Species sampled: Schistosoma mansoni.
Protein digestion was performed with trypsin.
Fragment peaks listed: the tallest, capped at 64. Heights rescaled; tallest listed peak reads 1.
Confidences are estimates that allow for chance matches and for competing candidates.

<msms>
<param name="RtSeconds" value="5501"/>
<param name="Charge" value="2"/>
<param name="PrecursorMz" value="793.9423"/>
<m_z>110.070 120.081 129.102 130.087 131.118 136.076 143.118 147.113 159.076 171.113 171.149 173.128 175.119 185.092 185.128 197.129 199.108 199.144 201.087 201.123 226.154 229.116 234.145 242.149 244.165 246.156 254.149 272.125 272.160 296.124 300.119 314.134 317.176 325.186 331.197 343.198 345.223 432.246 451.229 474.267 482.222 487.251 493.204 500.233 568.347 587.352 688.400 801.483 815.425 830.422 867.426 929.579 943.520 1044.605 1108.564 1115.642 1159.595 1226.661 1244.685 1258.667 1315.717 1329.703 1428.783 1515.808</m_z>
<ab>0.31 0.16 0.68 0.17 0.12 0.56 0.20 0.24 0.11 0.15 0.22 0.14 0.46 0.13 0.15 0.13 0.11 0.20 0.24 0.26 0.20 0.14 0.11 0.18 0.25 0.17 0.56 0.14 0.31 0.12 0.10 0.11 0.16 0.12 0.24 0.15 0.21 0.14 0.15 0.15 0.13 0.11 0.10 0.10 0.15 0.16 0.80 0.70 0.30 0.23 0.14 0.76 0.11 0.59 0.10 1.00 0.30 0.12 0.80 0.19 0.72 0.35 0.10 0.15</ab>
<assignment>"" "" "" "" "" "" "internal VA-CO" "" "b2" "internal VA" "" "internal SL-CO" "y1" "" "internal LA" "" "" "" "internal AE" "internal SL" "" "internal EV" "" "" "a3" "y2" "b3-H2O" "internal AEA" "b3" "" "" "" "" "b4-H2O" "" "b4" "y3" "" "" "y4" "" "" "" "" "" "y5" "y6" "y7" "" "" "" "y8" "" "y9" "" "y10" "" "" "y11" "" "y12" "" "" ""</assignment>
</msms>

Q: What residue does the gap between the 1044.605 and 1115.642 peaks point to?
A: Taking the difference yields 71.037, in agreement with alanine (A), residue mass 71.037.

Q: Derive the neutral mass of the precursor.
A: Using (m/z − 1.00728) × 2, the mass is 1585.870 Da.

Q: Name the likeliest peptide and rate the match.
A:
1) ASLAEADKITLEVAR (0.99)